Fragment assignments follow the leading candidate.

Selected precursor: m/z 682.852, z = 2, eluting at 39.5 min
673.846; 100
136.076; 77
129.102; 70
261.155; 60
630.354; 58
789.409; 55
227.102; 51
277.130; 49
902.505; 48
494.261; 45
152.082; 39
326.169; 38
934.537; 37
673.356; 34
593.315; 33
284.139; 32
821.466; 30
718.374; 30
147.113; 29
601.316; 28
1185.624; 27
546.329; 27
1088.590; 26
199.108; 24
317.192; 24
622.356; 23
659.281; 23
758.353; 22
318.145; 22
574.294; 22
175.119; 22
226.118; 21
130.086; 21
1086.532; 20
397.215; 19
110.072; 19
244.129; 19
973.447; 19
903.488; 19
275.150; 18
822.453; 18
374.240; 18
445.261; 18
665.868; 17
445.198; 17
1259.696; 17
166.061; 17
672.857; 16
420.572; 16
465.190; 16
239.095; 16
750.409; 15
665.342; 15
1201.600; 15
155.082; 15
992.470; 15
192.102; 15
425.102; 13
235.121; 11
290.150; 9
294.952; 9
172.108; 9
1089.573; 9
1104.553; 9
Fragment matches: 673.846 -> precursor-H2O++; 129.102 -> y1-H2O+; 261.155 -> y2+; 789.409 -> y8+; 277.130 -> b2+; 902.505 -> y9+; 152.082 -> a1+; 593.315 -> y11++; 718.374 -> y7+; 147.113 -> y1+; 1185.624 -> y11+; 546.329 -> y5+; 1088.590 -> y10+; 130.086 -> y1-NH3+; 1086.532 -> b10-H2O+; 110.072 -> imm. H; 244.129 -> y2-NH3+; 973.447 -> b9-H2O+; 374.240 -> y3+; 445.198 -> b3-H2O+; 1104.553 -> b10+
ID: [Acetyl]-HPWIAGDTALNK - 99%
Theoretical neutral mass: 1363.6884 Da; Intensity explained: 43%; Bonds covered: 9 of 11; Organism: Homo sapiens; Measured neutral mass: 1363.689 Da

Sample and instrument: The sample under study is from Homo sapiens. Proteolysis: trypsin. The experiment used HCD for fragmentation.